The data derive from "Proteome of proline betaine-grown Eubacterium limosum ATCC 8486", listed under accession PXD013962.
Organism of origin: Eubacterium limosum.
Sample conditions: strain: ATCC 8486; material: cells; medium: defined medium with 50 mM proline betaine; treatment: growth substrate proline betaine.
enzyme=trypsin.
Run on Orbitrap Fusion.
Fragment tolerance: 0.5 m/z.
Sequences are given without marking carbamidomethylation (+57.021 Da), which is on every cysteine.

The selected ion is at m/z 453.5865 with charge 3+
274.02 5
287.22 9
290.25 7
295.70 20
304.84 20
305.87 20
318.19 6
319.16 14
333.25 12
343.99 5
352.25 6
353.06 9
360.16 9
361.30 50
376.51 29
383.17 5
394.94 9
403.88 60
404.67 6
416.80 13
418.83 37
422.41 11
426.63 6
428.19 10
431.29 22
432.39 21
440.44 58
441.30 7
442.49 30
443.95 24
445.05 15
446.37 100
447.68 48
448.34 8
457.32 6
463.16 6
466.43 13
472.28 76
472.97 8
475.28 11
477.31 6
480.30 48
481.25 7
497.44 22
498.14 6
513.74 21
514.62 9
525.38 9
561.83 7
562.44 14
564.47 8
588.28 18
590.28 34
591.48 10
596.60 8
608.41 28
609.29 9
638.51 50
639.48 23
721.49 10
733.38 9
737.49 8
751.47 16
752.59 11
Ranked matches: {"KGLEPILQM[Oxidation]TGR": "99%"}
Modifications: oxidation on M9 | Theoretical neutral mass: 1357.7388 Da | Mass error: -0.8 ppm | Matched intensity: 35% | Backbone bonds with an ion: 7 of 11 | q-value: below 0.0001 | Protein match: Methylenetetrahydrofolate reductase (B2M23_04865, A0AAC9QY83) | Organism: Eubacterium limosum | Order not shown by the fragments: K1-E4, G11-R12
Fragment matches:
274.02 5 ?
287.22 9 ?
290.25 7 ?
295.70 20 ?
304.84 20 ?
305.87 20 ?
318.19 6 ?
319.16 14 ?
333.25 12 y(3)
343.99 5 ?
352.25 6 ?
353.06 9 ?
360.16 9 ?
361.30 50 y(6)^2
376.51 29 b(7)^2
383.17 5 ?
394.94 9 ?
403.88 60 ?
404.67 6 ?
416.80 13 ?
418.83 37 ?
422.41 11 ?
426.63 6 ?
428.19 10 b(4)
431.29 22 ?
432.39 21 ?
440.44 58 b(8)^2
441.30 7 ?
442.49 30 ?
443.95 24 ?
445.05 15 ?
446.37 100 ?
447.68 48 prec-H2O^3
448.34 8 ?
457.32 6 ?
463.16 6 ?
466.43 13 y(8)^2
472.28 76 ?
472.97 8 ?
475.28 11 ?
477.31 6 ?
480.30 48 y(4)
481.25 7 y(4) M+1
497.44 22 ?
498.14 6 ?
513.74 21 ?
514.62 9 ?
525.38 9 b(5)
561.83 7 ?
562.44 14 ?
564.47 8 b(10)^2
588.28 18 ?
590.28 34 ?
591.48 10 ?
596.60 8 ?
608.41 28 y(5)
609.29 9 y(5) M+1
638.51 50 b(6)
639.48 23 b(6) M+1
721.49 10 y(6)
733.38 9 ?
737.49 8 ?
751.47 16 b(7)
752.59 11 ?